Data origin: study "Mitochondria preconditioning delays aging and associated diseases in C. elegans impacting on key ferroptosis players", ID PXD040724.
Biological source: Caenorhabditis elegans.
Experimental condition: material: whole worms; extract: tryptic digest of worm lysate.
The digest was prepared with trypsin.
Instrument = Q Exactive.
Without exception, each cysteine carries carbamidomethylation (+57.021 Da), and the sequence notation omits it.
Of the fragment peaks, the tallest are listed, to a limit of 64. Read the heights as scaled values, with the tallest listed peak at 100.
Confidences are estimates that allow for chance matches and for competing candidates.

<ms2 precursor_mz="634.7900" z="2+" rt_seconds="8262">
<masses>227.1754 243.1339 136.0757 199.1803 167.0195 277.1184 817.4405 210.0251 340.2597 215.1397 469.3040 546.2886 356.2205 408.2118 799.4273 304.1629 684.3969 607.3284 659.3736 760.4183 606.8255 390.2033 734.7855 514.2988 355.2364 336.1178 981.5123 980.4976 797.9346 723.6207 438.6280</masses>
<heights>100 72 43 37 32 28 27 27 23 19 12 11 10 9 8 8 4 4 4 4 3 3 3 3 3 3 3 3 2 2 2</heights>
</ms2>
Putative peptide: (+42.01)-MDYGTILEER
Posterior probability: 90%
Molecular formula: C54H85N13O20S | Error: -7.9 ppm | Protein's organism: Caenorhabditis elegans | Measured neutral mass: 1267.565 Da
Fragment matches: y(2) = 304.16; y(4) = 546.29; y(5) = 659.37; y(6) = 760.42; y(7) = 817.44; y(8) = 980.50; y(7)-H2O = 799.43; int DYG = 336.12; int ILE = 356.22; immonium Y = 136.08